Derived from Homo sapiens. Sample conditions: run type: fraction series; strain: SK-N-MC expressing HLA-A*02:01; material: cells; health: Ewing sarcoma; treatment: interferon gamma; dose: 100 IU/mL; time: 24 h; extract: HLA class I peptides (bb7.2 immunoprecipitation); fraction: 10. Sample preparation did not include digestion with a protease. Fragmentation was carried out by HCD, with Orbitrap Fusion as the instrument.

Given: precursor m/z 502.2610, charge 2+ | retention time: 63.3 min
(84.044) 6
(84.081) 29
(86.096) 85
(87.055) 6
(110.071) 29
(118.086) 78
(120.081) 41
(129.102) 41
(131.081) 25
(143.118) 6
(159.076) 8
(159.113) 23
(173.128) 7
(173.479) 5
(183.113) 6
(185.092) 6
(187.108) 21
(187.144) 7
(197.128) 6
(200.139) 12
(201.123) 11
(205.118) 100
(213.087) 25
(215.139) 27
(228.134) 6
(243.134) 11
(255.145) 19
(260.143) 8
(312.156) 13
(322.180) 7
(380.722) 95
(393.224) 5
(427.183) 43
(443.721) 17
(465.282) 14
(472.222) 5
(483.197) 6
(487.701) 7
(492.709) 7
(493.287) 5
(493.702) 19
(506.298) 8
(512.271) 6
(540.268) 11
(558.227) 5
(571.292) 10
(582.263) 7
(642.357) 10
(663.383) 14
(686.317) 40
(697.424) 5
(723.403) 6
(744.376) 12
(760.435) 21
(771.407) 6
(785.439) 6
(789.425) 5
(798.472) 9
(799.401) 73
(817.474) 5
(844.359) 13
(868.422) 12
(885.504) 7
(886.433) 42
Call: KMPDVDISV
Confidence: 0.99
Other contenders: none
PTMs: none
Molecular formula: C43H74N10O15S
Precursor mass error: +1.9 ppm
Explained intensity: 54%
Bonds covered: 6 of 8
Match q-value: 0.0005
Protein: Neuroblast differentiation-associated protein AHNAK (AHNAK, Q09666)
Protein positions: 5144-5152
Taxon: Homo sapiens
Neutral mass: 1002.507 Da
Identified fragments: 118.086 is y1+, 205.118 is y2+, 744.376 is y7+, 260.143 is b2+, 472.222 is b4+, 571.292 is b5+, 686.317 is b6+, 799.401 is b7+, 886.433 is b8+, 443.721 is b8++, 187.108 is y2-H2O+, 868.422 is b8-H2O+, 771.407 is a7+, 173.128 is int(IS-CO), 183.113 is int(IS-H2O), 185.092 is int(PD-CO), 201.123 is int(IS), 213.087 is int(PD), 312.156 is int(PDV), 427.183 is int(PDVD), 540.268 is int(PDVDI), 84.081 is K-NH3 immonium, 86.096 is L/I immonium